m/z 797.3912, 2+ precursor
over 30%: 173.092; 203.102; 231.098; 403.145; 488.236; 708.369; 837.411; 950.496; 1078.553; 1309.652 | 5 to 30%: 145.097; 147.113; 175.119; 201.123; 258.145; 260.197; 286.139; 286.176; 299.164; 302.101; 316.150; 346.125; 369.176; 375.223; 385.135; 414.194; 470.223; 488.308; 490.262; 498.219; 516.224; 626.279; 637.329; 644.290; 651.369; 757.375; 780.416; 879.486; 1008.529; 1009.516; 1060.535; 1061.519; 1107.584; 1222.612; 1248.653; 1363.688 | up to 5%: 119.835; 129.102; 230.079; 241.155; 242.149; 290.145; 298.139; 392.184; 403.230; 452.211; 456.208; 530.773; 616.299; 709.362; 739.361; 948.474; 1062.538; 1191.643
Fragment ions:
y1: 175.119
SL internal: 201.123
a2: 203.102
b2: 231.098
IQ internal: 242.149
DGI internal: 286.139
y2: 290.145
SLD-H2O internal: 298.139
EDG internal: 302.101
SLD internal: 316.150
b3: 346.125
b4-H2O: 385.135
b4: 403.145
y3: 403.230
y4: 490.262
b5-H2O: 498.219
y9-H2O++: 530.773
b6-H2O: 626.279
y5: 637.329
b6: 644.290
y6: 708.369
b7-H2O: 739.361
b7: 757.375
y7: 837.411
y8: 950.496
y9-H2O: 1060.535
y9-NH3: 1061.519
y9: 1078.553
y10: 1191.643
y11: 1248.653
y12: 1363.688
Candidate sequences:
  TEDGIQIEAFSLDR: 0.99
Mods: none
Precursor mass error: -0.2 ppm
Matched intensity: 62%
Bonds covered: 12 of 13
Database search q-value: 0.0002
Residues whose order the peaks leave open: T1-E2
Apparently also in the isolation window: TAISDVEVEYIDIK, charge 2, m/z 797.91; its peaks: y1 147.113, b2 173.092, y2 260.197, b3 286.176, y3 375.223, b5 488.236, y4 488.308, y5 651.369, y6 780.416, y7 879.486, y8 1008.529, y11 1309.652

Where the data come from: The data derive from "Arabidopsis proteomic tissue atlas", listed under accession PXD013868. Derived from Arabidopsis thaliana. Conditions of this sample: strain: Columbia-0; genotype: wild type. The peptides come from proteins digested with trypsin. Instrument: Q Exactive HF, HCD.